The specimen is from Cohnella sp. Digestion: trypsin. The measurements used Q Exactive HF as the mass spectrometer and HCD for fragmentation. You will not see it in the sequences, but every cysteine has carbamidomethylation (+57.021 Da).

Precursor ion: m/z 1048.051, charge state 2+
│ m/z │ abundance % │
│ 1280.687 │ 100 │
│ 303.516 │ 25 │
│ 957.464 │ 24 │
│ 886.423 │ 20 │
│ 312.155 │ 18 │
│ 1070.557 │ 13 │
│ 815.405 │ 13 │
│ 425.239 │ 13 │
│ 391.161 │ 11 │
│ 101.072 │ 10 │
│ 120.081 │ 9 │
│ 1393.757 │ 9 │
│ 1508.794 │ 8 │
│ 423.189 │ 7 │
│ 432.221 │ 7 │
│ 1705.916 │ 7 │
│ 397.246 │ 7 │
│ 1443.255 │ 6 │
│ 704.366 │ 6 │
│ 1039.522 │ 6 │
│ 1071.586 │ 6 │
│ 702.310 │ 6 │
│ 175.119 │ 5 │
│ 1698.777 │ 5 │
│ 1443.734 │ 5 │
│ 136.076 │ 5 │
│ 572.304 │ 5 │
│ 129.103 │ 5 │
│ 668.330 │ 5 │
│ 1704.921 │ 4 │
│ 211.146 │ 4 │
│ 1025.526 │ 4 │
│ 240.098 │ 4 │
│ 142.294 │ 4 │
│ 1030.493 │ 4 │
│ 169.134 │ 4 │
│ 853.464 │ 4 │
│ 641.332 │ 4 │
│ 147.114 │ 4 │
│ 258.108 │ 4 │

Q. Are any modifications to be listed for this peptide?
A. No modification to report.

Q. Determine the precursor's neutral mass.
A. The value is 2094.087 Da, the product of (m/z − 1.00728) and 2.

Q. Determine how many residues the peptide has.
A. Length: 19 residues.

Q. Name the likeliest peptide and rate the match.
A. FDQPVDIPLIAPIEDEGAR
Conf.: 0.90

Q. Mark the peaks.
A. 175.119 = y1, 432.221 = y4, 886.423 = y8, 957.464 = y9, 1070.557 = y10, 1280.687 = y12, 1393.757 = y13, 1508.794 = y14, 1704.921 = y16, 391.161 = b3, 702.310 = b6, 815.405 = b7, 1025.526 = b9, 1039.522 = prec-NH3²⁺, 211.146 = int IP, 240.098 = int EGA-H2O, 258.108 = int EGA, 312.155 = int PVD, 425.239 = int PVDI, 101.072 = Q immonium, 120.081 = F immonium, 1705.916 = y16+i

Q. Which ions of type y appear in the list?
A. y1, y4, y8, y9, y10, y12, y13, y14 and y16.